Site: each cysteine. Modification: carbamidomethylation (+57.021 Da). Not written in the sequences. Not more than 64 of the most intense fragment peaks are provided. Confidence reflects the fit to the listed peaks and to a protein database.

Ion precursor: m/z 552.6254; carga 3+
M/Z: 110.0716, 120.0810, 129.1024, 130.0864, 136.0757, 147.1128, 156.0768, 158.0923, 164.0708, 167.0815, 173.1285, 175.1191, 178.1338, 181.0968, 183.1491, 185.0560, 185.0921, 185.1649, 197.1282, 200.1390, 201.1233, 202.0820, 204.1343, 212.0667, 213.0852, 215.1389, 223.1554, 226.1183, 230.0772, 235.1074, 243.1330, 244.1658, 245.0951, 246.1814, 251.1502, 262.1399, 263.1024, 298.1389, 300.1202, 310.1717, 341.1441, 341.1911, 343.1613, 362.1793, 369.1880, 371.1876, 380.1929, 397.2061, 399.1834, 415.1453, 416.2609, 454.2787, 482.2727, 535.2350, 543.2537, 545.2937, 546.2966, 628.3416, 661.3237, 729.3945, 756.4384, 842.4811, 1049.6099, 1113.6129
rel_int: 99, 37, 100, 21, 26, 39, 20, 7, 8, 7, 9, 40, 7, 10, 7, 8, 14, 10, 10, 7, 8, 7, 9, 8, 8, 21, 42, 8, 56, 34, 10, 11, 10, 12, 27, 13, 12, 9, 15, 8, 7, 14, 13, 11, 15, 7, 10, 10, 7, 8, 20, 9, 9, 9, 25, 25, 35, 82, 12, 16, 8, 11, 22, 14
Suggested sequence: HIEYPM[+15.9949]LKPDQIR
Match confidence: 0.99
Could also be: none close
Chemical formula: C74H118N20O21S
Theoretical neutral mass: 1654.8501 Da
Matched intensity: 36%
Observed mass: 1654.854 Da
Peak identities: 110.0716 immonium H | 136.0757 immonium Y | 158.0923 y(1)-NH3 | 175.1191 y(1) | 223.1554 a(2) | 251.1502 b(2) | 341.1441 internal PDQ | 362.1793 b(3)-H2O | 380.1929 b(3) | 416.2609 y(3) | 543.2537 b(4) | 628.3416 y(5) | 756.4384 y(6) | 1049.6099 y(9)-CH4SO | 1113.6129 y(9)

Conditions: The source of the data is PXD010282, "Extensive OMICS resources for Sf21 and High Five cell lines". Species in the dataset: Spodoptera frugiperda and Trichoplusia ni. Recorded for this sample: strain: Sf21; material: cells; extract: tryptic peptides, high pH reversed-phase prefractionated; method: MaxQuant Andromeda peak list, HCD FTMS. Digested with trypsin. Fragment peaks have been charge-reduced to 1+ wherever their charge could be determined.